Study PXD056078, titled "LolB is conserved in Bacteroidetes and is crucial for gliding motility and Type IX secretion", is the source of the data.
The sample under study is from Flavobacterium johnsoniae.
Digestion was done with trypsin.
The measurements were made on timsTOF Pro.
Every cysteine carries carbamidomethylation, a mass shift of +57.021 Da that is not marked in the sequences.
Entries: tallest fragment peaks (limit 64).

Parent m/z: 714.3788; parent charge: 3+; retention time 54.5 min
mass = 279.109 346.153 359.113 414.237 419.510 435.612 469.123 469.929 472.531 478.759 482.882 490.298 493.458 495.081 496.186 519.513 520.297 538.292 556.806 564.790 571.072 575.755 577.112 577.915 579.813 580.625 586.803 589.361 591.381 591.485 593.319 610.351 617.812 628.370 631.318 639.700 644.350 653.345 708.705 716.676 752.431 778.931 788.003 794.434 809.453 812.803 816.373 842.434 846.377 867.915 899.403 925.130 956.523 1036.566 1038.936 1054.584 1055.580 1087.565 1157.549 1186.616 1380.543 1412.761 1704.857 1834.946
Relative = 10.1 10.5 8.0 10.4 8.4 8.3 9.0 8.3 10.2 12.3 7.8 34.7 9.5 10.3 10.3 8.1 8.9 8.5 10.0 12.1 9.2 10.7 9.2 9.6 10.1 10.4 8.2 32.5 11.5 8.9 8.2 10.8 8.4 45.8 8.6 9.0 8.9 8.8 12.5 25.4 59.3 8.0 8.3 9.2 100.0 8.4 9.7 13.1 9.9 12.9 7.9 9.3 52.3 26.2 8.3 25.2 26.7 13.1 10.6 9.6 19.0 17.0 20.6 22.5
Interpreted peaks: y4 = 490.30; y5 +V = 589.36; y6 +Y = 752.43; y7 +G = 809.45; y8 +F = 956.52; y8^2+ = 478.76; y9 +M = 1087.57; b6 = 628.37; b10 = 1054.58; b11^2+ +M = 593.32; b6-H2O = 610.35; b10-H2O = 1036.57; precursor-NH3^3+ = 708.71; int. KADV = 414.24; b10 13C = 1055.58
Matches:
* TIKADVPLSEMFGYVTTLR [fairly confident, 90%]
Molecular formula: C97H157N23O29S | Calculated mass: 2140.1238 Da | Precursor mass error: -4.3 ppm | Bond coverage: 7 of 18 | Protein's organism: Flavobacterium johnsoniae